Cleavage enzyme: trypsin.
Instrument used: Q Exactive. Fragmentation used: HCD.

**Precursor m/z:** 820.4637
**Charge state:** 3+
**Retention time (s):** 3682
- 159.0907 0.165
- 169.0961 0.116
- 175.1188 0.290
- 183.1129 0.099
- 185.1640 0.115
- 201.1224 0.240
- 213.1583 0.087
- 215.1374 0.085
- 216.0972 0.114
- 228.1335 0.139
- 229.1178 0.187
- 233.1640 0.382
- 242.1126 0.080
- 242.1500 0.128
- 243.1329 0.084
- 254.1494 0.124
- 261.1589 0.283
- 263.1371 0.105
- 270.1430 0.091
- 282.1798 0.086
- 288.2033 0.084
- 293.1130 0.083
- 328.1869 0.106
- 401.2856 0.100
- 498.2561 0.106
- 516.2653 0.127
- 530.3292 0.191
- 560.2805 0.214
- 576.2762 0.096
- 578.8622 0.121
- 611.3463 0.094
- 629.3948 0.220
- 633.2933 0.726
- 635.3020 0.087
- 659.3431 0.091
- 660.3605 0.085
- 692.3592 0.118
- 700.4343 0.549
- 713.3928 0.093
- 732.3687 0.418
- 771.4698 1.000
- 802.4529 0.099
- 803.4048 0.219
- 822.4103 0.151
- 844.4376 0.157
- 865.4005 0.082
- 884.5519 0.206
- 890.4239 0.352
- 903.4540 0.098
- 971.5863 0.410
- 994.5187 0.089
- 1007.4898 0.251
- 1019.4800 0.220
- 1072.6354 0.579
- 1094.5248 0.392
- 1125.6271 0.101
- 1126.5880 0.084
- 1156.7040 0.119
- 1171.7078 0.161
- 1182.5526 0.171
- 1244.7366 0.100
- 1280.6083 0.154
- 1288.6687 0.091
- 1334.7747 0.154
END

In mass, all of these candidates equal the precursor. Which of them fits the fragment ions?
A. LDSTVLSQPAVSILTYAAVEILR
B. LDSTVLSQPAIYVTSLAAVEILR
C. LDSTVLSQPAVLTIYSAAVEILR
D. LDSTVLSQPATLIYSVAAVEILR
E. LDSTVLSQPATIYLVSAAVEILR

Answer: B
Matching b and y ions: 11 for A, 16 for B, 11 for C, 11 for D and 11 for E.

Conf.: high
Fragment annotation:
175.1188,y1
288.2033,y2
401.2856,y3
530.3292,y4
629.3948,y5
700.4343,y6
771.4698,y7
884.5519,y8
971.5863,y9
1072.6354,y10
1171.7078,y11
1334.7747,y12
229.1178,b2
516.2653,b5
844.4376,b8
1288.6687,b12
498.2561,b5-H2O
994.5187,b10-H2O
201.1224,a2
169.0961,int(PA)
185.1640,int(VL-CO)
213.1583,int(VL)
215.1374,int(EI-CO)
216.0972,int(SQ)
242.1500,int(AAV)
243.1329,int(EI)
263.1371,int(YV)
282.1798,int(PAI)